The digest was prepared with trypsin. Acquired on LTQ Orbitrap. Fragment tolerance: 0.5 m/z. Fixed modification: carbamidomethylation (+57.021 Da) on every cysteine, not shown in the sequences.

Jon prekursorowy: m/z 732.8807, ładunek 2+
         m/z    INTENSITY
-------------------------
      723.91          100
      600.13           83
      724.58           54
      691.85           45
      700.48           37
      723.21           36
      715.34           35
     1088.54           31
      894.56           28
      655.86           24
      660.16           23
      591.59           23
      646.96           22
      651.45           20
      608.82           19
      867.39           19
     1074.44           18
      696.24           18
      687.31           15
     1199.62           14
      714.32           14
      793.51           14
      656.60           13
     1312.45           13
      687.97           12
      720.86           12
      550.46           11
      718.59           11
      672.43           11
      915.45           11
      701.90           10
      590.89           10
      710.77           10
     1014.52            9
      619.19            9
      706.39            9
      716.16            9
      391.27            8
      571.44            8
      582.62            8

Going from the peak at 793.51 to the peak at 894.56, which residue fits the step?
The distance between the peaks is 101.05, which fits the residue mass of threonine (T), 101.05.

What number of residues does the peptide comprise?
The peptide is 13 residues long.

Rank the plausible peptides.
TFQGHTNEVNAIK[Label:13C(6)]
Confidence in the match: 99%

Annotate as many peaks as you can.
550.46,y5
571.44,b5
600.13,y11-H2O++ or b11++
608.82,y11++
672.43,b6
723.91,parent-H2O++
793.51,y7
894.56,y8
915.45,b8
1014.52,b9
1088.54,y10
1199.62,b11

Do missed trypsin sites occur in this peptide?
No site was missed.

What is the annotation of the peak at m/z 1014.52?
For m/z 1014.52, the assignment is b9: the first 9 residues (TFQGHTNEV), charge 1+.

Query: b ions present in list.
b5, b6, b8, b9 and b11.

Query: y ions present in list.
y5, y7, y8, y10 and y11.